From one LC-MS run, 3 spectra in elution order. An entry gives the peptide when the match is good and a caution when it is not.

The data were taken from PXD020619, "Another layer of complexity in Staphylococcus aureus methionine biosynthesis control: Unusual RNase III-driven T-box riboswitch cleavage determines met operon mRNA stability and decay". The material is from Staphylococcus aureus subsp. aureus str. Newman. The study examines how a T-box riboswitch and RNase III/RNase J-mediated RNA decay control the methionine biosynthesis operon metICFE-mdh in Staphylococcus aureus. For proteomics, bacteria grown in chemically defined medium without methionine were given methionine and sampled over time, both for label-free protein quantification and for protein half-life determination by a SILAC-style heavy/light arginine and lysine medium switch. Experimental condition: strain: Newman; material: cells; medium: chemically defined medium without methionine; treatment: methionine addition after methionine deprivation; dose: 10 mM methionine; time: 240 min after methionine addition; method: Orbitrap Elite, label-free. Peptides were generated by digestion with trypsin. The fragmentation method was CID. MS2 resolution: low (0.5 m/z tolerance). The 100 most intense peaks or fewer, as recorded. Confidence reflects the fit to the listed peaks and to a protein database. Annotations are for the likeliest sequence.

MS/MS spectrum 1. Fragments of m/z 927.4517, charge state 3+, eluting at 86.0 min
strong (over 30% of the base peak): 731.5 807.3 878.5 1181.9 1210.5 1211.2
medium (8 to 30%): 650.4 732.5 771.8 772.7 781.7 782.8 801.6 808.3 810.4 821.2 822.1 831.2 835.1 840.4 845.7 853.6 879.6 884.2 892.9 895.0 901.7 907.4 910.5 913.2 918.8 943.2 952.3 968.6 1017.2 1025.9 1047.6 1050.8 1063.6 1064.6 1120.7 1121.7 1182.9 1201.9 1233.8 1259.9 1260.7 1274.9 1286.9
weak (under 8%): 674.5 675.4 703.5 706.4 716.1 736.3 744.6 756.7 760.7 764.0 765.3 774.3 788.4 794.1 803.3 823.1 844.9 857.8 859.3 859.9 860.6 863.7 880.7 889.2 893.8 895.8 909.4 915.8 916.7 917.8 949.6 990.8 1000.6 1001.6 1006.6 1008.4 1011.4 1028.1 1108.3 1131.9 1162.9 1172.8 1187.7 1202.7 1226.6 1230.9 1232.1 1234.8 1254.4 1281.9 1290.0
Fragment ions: y(6) 731.5 | y(7) 878.5 | y(8) 949.6 | y(9) 1063.6 | y(10) 1120.7 | y(11) 1233.8 | y(22) 2+ 1210.5 | y(22) 3+ 807.3 | y(23) 2+ 1259.9 | b(7) 803.3 | b(15) 2+ 831.2 | b(18) 2+ 952.3 | b(19) 2+ 1025.9 | y(6) isotope 732.5 | y(7) isotope 879.6 | y(9) isotope 1064.6 | y(10) isotope 1121.7 | y(11) isotope 1234.8
Shortlist:
- VYVPNDDEGRTTTVIGNAFPDSE[+57.0215]VK (0.20)
- VYVPNDDEGRTTTVIGNAFPD[+57.0215]SEVK (0.15)
- none of these (0.65)
The doubt is over which residue is modified.

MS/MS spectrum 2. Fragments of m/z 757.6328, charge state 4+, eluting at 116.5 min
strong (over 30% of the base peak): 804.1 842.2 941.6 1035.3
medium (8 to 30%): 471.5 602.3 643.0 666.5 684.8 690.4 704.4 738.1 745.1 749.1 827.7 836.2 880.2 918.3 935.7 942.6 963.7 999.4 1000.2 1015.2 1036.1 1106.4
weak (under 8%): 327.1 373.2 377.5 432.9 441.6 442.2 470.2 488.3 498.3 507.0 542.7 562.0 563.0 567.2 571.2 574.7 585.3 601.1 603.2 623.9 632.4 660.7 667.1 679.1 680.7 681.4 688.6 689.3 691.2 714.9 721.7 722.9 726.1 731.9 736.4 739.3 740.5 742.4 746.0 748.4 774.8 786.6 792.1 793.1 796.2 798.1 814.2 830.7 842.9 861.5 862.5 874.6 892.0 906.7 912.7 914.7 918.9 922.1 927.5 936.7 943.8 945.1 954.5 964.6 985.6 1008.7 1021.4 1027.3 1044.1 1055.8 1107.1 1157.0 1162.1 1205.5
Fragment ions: y(5) 632.4 | y(8) 941.6 | y(8) 2+ 471.5 | y(17) 2+ 963.7 | y(17) 3+ 643.0 | y(18) 3+ 666.5 | y(19) 3+ 704.4 | y(20) 2+ 1106.4 | y(20) 3+ 738.1 | y(22) 3+ 804.1 | y(23) 3+ 842.2 | y(24) 3+ 880.2 | b(8) 918.3 | b(5)-NH3 602.3 | y(18) 2+ or b(18)-H2O 2+ 999.4 | b(19)-H2O 2+ or b(19)-NH3 2+ 1035.3 | b(5)-NH3 isotope 603.2 | y(8) isotope 942.6
Shortlist:
- QFN[+0.9840]NNPTTIAGFHLDTDQAPVLDELKK (0.30)
- Q[+0.9840]FNNNPTTIAGFHLDTDQAPVLDELKK (0.25)
- QFNN[+0.9840]NPTTIAGFHLDTDQAPVLDELKK (0.25)
- QFNNN[+0.9840]PTTIAGFHLDTDQAPVLDELKK (0.10)
- none of these (0.10)
The doubt is over which residue is modified.

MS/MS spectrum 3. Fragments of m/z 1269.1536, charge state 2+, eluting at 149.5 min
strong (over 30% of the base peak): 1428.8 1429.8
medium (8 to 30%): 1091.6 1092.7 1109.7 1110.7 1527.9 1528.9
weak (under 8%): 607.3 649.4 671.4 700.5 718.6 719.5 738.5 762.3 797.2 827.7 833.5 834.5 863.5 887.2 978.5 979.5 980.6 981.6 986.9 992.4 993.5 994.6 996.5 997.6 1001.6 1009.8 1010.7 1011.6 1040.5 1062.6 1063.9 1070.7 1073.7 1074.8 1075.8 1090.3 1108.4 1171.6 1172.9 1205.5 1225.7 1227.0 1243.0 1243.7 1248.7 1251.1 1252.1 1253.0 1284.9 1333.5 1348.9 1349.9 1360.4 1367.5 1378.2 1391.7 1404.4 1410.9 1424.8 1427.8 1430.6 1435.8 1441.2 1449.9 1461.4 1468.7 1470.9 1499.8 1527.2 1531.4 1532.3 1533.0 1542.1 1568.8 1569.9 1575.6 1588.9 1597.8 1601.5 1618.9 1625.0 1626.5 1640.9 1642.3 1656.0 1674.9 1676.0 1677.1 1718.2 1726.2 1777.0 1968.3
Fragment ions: y(9) 1070.7 | y(12) 1428.8 | y(13) 1527.9 | y(14) 1674.9 | y(18) 2+ 1074.8 | b(8) 1010.7 | b(9) 1109.7 | y(12)-H2O 1410.9 | b(8)-NH3 993.5 | b(9)-H2O 1091.6 | b(11)-H2O 1348.9 | b(12)-H2O 1449.9 | b(8)-NH3 isotope 994.6 | b(9) isotope 1110.7 | b(11)-H2O isotope 1349.9 | y(12) isotope 1429.8
Shortlist:
- LYIDEQTFVPC[+57.0215]TPLGIM[+57.0215]EILK (0.25)
- LYIDEQTFVPC[+57.0215]TPLGIME[+57.0215]ILK (0.10)
- none of these (0.65)
The doubt is over which residue is modified.